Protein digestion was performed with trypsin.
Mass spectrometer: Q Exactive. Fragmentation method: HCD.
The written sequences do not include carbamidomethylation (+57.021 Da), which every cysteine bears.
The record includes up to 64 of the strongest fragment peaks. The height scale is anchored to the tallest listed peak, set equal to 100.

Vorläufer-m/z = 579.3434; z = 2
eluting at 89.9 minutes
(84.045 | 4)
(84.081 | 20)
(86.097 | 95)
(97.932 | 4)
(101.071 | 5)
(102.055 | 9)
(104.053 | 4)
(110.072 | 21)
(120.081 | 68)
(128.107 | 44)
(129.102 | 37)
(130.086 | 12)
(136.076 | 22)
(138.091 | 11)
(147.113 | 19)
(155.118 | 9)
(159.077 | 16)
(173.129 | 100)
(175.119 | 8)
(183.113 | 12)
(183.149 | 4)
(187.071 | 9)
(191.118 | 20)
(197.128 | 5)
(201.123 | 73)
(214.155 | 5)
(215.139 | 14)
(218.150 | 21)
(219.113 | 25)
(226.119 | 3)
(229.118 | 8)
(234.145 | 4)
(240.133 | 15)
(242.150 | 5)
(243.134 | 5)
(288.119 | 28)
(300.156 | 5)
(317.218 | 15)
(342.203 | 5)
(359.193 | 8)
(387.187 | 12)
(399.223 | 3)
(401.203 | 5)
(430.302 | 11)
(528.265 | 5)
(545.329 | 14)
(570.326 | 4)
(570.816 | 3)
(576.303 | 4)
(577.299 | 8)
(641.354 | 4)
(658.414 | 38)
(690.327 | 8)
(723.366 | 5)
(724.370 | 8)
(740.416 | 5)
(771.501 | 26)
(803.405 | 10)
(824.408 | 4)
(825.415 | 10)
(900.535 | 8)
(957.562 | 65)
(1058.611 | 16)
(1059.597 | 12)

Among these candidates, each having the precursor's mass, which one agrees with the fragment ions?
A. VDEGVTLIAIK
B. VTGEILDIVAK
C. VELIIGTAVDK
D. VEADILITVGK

B, peptide VTGEILDIVAK.

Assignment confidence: confident, 99%
Fragment assignments: [(84.05, "immonium E-H2O"), (84.08, "immonium K-NH3"), (86.10, "immonium L/I"), (102.06, "immonium E"), (129.10, "y1-H2O+"), (130.09, "y1-NH3+"), (147.11, "y1+"), (159.08, "int. TG"), (173.13, "a2+"), (183.11, "b2-H2O+"), (187.07, "int. GE"), (201.12, "b2+"), (215.14, "int. EI-CO"), (218.15, "y2+"), (229.12, "int. LD"), (240.13, "b3-H2O+"), (243.13, "int. EI"), (288.12, "int. TGE"), (300.16, "int. GEI"), (317.22, "y3+"), (342.20, "int. ILD"), (359.19, "a4+"), (387.19, "b4+"), (399.22, "int. DIVA"), (401.20, "int. TGEI"), (430.30, "y4+"), (545.33, "y5+"), (658.41, "y6+"), (771.50, "y7+"), (900.54, "y8+"), (957.56, "y9+"), (1058.61, "y10+")]